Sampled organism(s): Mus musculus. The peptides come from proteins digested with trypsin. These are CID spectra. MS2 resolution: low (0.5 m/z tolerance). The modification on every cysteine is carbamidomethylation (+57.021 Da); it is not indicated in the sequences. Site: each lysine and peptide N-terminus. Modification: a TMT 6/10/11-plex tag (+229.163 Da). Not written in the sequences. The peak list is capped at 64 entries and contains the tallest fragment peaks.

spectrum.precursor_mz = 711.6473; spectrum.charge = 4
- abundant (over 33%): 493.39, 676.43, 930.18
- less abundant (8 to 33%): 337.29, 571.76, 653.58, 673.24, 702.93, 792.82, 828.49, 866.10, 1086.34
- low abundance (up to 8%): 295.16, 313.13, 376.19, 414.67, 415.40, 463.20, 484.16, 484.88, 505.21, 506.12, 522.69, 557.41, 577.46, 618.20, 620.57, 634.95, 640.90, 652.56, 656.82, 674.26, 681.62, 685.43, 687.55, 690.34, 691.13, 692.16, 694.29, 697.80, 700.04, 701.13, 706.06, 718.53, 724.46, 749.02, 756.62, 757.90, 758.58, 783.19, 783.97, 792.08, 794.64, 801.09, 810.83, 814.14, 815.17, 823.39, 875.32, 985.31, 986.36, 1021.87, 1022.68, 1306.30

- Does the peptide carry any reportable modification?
  None.

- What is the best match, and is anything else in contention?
  AISSEGARPAVDLSFQPSQPLSK (99%)

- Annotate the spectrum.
  376.19	y1
463.20	y2
673.24	y4
337.29	y4²⁺
493.39	y7²⁺
634.95	b11²⁺
749.02	b13²⁺
792.82	b14²⁺
866.10	b15²⁺
930.18	b16²⁺
1021.87	b18²⁺
1086.34	b19²⁺

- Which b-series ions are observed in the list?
  b11, b13, b14, b15, b16, b18 and b19.

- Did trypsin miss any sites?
  None.

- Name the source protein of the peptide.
  Tuberin (Tsc2, Q61037), residues 1363 to 1385.